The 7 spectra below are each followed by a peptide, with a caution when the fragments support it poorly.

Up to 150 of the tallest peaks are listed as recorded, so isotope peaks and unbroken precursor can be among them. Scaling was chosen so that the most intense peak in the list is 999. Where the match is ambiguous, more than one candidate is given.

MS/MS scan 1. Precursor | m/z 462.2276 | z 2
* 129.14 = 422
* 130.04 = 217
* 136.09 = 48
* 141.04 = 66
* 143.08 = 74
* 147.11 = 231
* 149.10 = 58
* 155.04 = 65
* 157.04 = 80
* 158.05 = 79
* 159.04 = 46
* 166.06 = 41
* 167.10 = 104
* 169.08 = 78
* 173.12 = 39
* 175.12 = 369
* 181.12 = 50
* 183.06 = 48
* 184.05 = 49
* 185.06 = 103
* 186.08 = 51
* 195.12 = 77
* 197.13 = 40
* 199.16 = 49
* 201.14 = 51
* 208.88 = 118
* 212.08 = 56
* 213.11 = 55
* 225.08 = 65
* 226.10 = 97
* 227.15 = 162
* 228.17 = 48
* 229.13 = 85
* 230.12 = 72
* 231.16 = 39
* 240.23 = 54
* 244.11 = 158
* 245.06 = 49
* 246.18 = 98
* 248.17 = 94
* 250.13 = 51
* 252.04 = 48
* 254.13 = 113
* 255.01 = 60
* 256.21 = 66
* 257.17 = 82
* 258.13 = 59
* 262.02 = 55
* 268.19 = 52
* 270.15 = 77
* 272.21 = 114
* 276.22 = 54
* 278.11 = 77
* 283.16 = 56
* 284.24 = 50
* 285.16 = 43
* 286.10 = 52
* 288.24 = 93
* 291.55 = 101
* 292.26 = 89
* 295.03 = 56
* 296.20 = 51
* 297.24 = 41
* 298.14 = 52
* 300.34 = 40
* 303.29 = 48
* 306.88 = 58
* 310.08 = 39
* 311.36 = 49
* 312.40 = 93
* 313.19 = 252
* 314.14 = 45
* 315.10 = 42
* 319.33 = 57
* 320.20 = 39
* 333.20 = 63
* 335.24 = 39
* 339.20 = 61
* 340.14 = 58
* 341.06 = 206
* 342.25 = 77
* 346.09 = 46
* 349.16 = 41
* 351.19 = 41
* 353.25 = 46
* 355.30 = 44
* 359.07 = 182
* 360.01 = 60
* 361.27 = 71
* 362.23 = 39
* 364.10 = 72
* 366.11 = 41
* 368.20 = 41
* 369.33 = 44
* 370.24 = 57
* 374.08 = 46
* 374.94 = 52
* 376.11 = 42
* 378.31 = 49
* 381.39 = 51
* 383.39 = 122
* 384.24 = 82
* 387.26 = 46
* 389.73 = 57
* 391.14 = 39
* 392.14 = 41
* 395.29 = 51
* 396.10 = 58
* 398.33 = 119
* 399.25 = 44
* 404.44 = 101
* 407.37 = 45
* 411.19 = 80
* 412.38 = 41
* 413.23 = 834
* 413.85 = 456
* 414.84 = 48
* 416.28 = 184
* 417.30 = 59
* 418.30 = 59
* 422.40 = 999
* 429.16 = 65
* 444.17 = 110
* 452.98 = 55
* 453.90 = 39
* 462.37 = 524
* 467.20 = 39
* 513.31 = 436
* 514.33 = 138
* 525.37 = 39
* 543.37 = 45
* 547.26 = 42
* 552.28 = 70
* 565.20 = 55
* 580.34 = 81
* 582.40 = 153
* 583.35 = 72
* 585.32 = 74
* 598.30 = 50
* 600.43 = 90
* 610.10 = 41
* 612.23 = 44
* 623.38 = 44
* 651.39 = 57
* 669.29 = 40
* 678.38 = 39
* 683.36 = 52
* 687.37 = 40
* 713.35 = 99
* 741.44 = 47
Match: SRS[+79.9663]PGLAR, confident, 98%
Formula: C34H63N14O14P; Cleavages seen: 6 of 7
Ion assignments:
175.12: y1
208.88: y4^2
226.10: b2-H2O
227.15: b2-NH3
229.13: y2-NH3
244.11: b2
246.18: y2
257.17: y5^2
313.19: b3-H3PO4
411.19: b3
413.23: precursor-H3PO4^2
416.28: y4
417.30: y4 13C
467.20: b5-H3PO4
513.31: y5
514.33: y5 13C
565.20: b5
580.34: b6-H3PO4
582.40: y6-H3PO4
583.35: y6-H3PO4 13C
651.39: b7-H3PO4
678.38: b6

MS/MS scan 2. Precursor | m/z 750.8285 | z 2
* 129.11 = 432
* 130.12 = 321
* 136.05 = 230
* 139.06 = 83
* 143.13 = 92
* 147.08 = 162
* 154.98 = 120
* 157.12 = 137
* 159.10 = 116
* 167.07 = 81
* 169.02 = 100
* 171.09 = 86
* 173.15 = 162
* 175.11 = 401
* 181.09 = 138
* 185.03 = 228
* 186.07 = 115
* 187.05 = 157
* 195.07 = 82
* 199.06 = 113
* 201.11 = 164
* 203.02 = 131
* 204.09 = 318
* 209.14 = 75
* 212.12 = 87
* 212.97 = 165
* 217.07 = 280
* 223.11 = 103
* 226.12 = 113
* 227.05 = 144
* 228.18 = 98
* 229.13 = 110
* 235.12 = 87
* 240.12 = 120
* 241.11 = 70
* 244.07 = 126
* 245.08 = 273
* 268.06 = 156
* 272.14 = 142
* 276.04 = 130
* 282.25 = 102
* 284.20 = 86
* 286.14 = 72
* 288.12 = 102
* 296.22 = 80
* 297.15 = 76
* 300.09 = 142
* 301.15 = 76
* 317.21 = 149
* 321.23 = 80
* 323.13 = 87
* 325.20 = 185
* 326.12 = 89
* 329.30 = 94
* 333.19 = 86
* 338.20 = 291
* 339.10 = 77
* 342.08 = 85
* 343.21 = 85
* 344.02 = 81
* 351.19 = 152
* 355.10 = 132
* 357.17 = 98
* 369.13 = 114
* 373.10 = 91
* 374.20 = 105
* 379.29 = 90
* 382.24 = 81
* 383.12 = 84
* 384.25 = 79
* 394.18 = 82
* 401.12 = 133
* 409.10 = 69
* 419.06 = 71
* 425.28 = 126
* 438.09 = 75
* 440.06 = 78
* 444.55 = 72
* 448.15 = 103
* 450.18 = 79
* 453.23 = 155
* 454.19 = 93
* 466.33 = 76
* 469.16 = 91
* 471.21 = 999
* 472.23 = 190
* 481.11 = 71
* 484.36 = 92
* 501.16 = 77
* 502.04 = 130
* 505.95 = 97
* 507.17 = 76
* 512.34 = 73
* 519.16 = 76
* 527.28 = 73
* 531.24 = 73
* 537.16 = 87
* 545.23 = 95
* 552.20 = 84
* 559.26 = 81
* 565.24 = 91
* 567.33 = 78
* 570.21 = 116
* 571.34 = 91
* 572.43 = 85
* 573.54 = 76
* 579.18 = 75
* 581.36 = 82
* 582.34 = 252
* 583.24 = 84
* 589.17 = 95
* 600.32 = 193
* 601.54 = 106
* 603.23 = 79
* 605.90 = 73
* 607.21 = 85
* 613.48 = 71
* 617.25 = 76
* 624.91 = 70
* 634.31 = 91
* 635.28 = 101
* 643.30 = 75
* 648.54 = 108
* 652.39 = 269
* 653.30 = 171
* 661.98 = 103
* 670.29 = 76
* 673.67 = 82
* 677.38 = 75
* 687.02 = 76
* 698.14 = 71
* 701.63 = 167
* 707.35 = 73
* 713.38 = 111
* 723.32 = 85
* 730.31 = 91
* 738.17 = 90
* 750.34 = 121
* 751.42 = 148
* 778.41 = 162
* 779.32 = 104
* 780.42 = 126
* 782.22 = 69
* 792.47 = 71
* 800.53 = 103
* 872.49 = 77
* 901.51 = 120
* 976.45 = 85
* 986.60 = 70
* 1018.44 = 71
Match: TTDS[+79.9663]DTSIEPGLGK, tentative, 60%; TTDSDT[+79.9663]SIEPGLGK, doubtful, 15%; TT[+79.9663]DSDTSIEPGLGK, doubtful, 15%; T[+79.9663]TDSDTSIEPGLGK, doubtful, 10%
The doubt is over which residue is modified.
Ion assignments, taking the likeliest candidate:
129.11: y1-H2O
147.08: y1
175.11: a2
185.03: b2-H2O
187.05: y2-NH3
203.02: b2
204.09: y2
300.09: b3-H2O
317.21: y3
357.17: y4-NH3 or y7^2
374.20: y4
453.23: y5-H2O
471.21: y5
472.23: y5 13C
582.34: y6-H2O
583.24: y6-H2O 13C
600.32: y6
603.23: b6-H3PO4
713.38: y7
901.51: y9

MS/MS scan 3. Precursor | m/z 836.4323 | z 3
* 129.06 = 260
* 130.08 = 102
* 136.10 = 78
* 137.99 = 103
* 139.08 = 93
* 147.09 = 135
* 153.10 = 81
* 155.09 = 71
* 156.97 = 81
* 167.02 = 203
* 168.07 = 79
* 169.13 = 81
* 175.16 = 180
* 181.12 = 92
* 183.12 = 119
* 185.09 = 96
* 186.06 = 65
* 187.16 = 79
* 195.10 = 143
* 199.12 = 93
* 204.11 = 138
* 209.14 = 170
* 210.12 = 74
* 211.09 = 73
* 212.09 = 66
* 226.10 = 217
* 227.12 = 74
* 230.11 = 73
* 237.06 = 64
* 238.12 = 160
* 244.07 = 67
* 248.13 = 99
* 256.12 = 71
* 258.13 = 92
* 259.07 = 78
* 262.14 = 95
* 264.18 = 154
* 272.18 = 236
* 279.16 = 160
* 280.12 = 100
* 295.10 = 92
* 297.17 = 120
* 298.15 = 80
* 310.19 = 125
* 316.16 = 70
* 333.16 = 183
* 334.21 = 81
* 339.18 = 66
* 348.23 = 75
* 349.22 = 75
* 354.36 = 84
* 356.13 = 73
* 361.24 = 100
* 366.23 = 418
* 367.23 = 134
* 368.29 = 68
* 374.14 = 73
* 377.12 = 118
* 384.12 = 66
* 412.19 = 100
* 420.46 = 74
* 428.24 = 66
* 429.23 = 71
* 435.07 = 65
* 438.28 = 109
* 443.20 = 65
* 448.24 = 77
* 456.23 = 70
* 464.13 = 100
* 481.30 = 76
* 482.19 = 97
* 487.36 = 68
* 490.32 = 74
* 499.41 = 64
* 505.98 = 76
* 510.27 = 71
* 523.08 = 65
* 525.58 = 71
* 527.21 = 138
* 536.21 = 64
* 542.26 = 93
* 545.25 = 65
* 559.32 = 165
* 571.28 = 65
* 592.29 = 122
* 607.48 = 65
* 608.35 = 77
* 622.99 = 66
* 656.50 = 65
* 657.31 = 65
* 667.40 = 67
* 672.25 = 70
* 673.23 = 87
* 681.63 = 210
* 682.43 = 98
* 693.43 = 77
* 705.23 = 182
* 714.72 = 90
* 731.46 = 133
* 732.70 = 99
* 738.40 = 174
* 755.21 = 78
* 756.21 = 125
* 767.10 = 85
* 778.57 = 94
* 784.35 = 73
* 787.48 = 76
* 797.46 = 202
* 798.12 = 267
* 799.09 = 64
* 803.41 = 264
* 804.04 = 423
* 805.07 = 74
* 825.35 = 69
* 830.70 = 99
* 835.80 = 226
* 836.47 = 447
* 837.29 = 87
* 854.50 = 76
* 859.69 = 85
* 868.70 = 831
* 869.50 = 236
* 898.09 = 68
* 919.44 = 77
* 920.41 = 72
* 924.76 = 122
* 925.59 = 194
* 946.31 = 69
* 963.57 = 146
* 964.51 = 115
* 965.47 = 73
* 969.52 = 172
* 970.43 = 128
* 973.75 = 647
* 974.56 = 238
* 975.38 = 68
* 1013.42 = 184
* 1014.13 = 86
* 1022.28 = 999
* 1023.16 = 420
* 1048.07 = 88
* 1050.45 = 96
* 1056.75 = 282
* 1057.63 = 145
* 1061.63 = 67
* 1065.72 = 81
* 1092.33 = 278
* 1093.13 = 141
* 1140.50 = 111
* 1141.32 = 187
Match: unassigned

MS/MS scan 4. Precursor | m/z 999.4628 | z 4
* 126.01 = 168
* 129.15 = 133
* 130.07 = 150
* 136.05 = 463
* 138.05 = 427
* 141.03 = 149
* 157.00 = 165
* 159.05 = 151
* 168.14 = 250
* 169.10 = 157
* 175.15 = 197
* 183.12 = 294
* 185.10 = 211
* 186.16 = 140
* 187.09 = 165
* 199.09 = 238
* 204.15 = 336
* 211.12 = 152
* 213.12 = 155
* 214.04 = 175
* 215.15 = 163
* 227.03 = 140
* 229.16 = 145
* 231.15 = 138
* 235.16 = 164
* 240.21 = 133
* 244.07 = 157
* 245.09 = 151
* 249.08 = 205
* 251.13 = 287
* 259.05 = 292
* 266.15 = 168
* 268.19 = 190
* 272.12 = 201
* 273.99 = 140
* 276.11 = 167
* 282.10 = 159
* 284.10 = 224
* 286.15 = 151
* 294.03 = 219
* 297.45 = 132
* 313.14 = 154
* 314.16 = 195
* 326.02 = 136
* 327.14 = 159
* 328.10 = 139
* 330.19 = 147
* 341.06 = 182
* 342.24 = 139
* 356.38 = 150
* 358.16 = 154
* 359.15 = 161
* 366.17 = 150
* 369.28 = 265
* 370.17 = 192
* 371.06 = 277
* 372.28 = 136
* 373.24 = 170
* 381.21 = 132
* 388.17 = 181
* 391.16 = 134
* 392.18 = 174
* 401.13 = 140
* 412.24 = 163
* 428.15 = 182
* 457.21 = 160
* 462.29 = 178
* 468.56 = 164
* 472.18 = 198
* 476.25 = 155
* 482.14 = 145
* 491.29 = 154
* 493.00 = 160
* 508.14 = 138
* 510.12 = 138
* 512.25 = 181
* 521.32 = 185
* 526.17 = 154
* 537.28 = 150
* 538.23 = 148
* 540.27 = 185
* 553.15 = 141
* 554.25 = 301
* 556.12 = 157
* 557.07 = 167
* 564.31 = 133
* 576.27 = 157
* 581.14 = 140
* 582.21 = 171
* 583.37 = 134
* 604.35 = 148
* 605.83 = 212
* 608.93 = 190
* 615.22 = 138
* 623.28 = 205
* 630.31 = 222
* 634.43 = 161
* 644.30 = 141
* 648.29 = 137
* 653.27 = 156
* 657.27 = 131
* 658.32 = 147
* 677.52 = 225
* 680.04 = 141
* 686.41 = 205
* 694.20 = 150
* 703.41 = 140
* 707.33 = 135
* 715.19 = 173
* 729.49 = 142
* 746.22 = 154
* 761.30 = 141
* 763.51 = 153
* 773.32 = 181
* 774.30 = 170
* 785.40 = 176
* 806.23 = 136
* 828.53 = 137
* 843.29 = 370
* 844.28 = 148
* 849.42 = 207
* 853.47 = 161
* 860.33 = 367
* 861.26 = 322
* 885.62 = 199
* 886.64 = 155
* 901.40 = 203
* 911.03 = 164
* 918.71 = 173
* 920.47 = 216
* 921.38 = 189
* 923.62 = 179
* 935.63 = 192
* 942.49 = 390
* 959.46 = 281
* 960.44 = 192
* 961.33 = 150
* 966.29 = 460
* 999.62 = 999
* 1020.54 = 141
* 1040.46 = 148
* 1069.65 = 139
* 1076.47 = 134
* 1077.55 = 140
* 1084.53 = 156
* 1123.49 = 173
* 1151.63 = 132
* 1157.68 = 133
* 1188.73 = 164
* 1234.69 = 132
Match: unknown

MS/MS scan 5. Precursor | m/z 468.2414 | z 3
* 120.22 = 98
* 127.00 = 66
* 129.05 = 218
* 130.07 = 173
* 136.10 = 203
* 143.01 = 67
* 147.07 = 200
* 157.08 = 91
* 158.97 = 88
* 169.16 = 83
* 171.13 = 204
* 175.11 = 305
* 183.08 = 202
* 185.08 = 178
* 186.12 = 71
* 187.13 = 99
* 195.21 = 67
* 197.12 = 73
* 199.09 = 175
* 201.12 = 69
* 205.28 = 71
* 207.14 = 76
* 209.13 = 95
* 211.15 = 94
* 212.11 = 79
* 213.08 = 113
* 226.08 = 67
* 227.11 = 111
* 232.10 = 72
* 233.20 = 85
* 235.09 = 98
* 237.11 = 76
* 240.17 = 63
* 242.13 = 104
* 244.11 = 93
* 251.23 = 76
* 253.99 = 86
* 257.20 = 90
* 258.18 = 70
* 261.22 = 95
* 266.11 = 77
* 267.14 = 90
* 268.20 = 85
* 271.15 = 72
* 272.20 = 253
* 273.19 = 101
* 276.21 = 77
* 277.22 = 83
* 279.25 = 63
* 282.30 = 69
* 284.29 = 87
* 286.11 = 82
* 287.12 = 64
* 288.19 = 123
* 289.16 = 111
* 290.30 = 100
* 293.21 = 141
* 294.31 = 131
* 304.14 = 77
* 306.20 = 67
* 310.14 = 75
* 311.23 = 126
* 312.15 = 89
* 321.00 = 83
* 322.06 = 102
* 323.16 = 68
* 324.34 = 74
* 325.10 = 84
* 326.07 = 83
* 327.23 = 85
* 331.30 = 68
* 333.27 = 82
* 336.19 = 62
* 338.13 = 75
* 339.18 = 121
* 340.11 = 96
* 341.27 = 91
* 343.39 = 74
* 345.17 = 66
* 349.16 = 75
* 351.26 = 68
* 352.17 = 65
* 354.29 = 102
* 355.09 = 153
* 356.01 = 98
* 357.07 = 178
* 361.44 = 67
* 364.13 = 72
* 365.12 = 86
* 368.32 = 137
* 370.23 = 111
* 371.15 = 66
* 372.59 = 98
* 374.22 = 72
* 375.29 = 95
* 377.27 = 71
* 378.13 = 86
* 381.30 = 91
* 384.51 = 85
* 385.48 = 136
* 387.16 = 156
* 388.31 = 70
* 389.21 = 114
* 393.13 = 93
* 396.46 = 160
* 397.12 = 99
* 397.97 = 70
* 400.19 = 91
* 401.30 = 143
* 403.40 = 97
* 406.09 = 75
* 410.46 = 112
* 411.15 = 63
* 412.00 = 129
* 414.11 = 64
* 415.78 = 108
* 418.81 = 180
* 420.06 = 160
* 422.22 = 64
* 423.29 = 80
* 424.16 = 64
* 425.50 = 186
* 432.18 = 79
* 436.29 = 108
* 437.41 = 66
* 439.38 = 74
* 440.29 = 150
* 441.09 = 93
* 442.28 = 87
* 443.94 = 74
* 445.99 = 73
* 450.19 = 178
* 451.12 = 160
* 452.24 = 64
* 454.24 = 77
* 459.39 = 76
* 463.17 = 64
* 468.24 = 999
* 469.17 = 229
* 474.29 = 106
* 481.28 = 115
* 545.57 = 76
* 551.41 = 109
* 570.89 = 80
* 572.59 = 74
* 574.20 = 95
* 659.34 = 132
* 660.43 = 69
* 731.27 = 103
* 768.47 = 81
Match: unidentified

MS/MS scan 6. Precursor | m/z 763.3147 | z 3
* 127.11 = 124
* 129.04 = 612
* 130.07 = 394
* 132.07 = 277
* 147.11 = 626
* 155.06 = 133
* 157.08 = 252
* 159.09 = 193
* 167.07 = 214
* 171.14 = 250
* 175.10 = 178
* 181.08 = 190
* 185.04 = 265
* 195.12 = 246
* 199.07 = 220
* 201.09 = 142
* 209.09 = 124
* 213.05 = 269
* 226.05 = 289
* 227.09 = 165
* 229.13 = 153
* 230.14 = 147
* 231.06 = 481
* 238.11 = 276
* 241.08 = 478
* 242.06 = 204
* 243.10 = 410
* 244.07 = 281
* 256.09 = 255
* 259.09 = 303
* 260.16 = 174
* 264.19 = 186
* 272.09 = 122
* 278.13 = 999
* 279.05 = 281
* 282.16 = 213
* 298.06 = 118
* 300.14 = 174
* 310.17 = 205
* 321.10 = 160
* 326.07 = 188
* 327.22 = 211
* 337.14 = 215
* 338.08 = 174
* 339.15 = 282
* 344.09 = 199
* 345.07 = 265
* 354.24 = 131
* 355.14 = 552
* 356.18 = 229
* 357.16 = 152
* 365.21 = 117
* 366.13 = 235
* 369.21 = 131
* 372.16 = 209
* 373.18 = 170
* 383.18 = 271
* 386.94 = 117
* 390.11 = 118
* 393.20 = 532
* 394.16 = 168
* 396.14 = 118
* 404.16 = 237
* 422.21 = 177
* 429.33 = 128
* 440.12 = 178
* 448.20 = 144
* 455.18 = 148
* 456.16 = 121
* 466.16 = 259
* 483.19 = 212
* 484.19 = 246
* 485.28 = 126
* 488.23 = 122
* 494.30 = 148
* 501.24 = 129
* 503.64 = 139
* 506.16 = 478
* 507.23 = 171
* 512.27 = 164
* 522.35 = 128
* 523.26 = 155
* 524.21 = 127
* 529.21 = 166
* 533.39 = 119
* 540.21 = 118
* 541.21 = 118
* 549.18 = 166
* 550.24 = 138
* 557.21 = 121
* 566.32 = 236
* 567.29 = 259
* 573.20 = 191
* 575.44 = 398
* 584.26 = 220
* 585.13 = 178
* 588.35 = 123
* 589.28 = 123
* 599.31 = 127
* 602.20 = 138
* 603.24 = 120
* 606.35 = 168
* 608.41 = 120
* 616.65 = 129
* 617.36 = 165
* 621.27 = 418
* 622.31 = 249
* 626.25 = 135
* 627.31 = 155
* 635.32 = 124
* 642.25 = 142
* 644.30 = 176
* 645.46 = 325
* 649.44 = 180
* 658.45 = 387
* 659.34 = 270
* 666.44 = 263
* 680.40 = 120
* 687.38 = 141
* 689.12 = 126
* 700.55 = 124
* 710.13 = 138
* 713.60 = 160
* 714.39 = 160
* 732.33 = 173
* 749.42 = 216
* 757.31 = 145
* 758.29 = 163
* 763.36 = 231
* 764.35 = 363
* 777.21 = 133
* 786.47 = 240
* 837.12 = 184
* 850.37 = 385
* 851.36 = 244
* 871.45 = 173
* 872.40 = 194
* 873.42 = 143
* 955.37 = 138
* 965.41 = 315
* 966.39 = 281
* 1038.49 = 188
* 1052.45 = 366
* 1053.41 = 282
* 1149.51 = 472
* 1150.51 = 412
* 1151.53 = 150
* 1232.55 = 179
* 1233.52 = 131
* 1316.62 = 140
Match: EENQTGPTTT[+79.9663]PSDTQDLDMK, tentative, 50%; EENQTGPT[+79.9663]TTPSDTQDLDMK, doubtful, 25%; EENQTGPTT[+79.9663]TPSDTQDLDMK, doubtful, 15%
The doubt is over which residue is modified.
Ion assignments, taking the likeliest candidate:
129.04: y1-H2O
147.11: y1
231.06: a2
241.08: b2-H2O
259.09: b2
278.13: y2
355.14: b3-H2O
393.20: y3
394.16: y3 13C
483.19: b4-H2O or y8^2
484.19: b4-NH3
488.23: y4-H2O
501.24: b4
506.16: y4
507.23: y4 13C
575.44: y10^2
584.26: b5-H2O
602.20: b5
621.27: y5
642.25: b6-NH3
732.33: y6-NH3
749.42: y6
850.37: y7
851.36: y7 13C
965.41: y8
1052.45: y9
1053.41: y9 13C
1149.51: y10
1150.51: y10 13C
1232.55: y11-H3PO4
1233.52: y11-H3PO4 13C

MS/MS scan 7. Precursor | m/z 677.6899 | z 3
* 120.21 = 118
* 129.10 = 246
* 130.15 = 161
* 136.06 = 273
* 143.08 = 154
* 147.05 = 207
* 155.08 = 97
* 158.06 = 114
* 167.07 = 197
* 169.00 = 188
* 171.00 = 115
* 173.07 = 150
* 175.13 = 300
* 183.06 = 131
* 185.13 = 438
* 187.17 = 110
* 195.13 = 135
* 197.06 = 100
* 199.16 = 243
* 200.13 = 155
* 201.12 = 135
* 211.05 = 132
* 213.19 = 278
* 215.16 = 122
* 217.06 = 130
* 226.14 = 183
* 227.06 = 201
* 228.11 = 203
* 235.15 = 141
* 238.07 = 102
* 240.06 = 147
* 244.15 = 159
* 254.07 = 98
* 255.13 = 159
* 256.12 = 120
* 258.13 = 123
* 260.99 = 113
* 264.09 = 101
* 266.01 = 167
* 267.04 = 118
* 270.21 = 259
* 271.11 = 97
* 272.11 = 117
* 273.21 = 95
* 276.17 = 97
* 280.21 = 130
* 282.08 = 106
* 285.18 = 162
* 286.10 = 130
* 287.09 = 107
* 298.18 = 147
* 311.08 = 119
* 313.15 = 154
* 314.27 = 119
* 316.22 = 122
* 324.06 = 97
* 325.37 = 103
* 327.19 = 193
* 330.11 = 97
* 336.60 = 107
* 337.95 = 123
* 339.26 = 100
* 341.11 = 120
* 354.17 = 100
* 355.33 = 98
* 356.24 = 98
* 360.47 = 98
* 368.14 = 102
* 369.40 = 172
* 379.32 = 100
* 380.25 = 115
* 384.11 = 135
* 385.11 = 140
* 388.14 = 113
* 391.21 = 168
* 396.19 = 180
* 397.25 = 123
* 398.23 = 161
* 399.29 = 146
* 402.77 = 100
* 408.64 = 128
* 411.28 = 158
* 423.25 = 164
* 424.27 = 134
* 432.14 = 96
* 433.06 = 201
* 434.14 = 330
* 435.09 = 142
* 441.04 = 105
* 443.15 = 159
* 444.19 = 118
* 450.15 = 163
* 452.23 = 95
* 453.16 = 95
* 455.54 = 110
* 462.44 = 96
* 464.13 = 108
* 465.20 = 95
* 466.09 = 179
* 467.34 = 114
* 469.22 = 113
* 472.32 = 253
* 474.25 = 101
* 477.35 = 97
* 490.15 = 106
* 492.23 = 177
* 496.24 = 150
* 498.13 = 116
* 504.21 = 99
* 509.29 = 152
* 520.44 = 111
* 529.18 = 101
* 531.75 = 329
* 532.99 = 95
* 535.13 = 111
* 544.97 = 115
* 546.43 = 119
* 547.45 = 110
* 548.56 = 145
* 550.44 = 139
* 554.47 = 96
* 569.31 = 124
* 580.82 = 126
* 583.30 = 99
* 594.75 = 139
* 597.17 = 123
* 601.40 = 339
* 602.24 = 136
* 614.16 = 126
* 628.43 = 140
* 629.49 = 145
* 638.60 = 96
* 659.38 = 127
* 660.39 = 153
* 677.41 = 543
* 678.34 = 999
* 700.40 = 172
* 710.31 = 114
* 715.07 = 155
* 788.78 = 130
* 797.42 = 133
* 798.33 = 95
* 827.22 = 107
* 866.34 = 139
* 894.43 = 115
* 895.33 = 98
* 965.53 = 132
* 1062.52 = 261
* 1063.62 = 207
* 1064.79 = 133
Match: LVGLNLSSSPVS[+79.9663]PVESPLR, fairly confident, 95%
Formula: C86H148N23O31P; Cleavages seen: 8 of 18
Ion assignments:
175.13: y1
185.13: a2
213.19: b2
270.21: b3
472.32: y4
580.82: y10^2
601.40: y5
602.24: y5 13C
700.40: y6
797.42: y7

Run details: organism=Mus musculus. Spectra were acquired on Orbitrap Fusion Lumos. Expect fragment mass errors of up to 0.5 m/z.